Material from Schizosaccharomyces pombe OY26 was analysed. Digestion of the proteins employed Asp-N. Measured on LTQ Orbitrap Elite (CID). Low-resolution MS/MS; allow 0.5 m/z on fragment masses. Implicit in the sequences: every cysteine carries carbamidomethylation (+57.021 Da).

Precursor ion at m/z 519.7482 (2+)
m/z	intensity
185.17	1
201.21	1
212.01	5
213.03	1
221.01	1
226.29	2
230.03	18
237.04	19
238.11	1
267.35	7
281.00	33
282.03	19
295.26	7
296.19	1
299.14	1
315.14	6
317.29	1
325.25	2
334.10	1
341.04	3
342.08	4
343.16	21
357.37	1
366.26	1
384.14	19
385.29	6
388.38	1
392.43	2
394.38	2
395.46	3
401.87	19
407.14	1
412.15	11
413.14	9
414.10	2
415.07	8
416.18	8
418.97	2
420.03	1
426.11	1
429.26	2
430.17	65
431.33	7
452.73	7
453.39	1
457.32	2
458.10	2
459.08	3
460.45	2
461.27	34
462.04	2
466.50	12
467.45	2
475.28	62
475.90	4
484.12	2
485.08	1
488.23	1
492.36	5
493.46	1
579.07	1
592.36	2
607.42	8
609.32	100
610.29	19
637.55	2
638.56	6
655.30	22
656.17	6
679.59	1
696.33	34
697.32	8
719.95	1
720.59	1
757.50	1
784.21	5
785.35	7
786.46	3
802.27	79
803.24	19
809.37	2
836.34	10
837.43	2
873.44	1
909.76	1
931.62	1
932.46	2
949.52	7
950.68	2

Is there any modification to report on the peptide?
No, none.

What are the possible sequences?
DNISPQFFA 0.99

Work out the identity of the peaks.
237.04 is y2 +FA; 384.14 is y3 +F; 609.32 is y5 +PQ; 696.33 is y6 +S; 230.03 is b2 +DN; 343.16 is b3 +I; 430.17 is b4 +S; 655.30 is b6 +PQ; 802.27 is b7 +F; 949.52 is b8 +F; 212.01 is b2-H2O; 412.15 is b4-H2O; 785.35 is b7-NH3; 932.46 is b8-NH3; 315.14 is a3; 385.29 is y3 M+1; 431.33 is b4 M+1; 610.29 is y5 M+1; 656.17 is b6 M+1; 697.32 is y6 M+1; 786.46 is b7-NH3 M+1; 803.24 is b7 M+1; 950.68 is b8 M+1

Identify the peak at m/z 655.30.
The peak at m/z 655.30 is the ion b6, which here means the first 6 residues (DNISPQ), charge 1+.

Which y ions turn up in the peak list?
y2, y3, y5 and y6.

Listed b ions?
b2, b3, b4, b6, b7 and b8.